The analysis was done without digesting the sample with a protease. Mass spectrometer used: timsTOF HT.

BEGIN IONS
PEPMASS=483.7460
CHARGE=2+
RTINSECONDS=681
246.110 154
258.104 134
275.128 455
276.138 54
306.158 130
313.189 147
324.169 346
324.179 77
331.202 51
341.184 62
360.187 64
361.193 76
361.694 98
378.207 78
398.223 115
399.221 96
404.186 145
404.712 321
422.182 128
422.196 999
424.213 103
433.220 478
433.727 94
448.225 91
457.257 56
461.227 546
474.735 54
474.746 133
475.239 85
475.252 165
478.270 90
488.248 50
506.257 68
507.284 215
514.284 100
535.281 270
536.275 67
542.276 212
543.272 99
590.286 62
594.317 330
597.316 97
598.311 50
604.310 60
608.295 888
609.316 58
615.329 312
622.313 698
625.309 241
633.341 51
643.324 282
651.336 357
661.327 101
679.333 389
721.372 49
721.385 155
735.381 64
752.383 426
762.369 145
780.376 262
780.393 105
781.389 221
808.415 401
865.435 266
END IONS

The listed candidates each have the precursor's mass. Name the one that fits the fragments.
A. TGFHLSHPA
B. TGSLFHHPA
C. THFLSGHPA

B
In terms of matched b and y ions, the counts are 7 for A, 13 for B and 5 for C.

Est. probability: 0.99
Marked peaks: 324.169: y(3); 461.227: y(4); 608.295: y(5); 721.372: y(6); 361.193: y(6)^2+; 808.415: y(7); 404.712: y(7)^2+; 865.435: y(8); 433.220: y(8)^2+; 246.110: b(3); 506.257: b(5); 643.324: b(6); 780.376: b(7); 306.158: y(3)-H2O; 424.213: y(8)-H2O^2+; 341.184: b(4)-H2O; 488.248: b(5)-H2O; 625.309: b(6)-H2O; 762.369: b(7)-H2O; 478.270: a(5); 615.329: a(6); 752.383: a(7); 474.735: precursor-H2O^2+; 475.239: precursor-NH3^2+; 398.223: internal-LFH; 422.196: internal-FHH; 535.281: internal-LFHH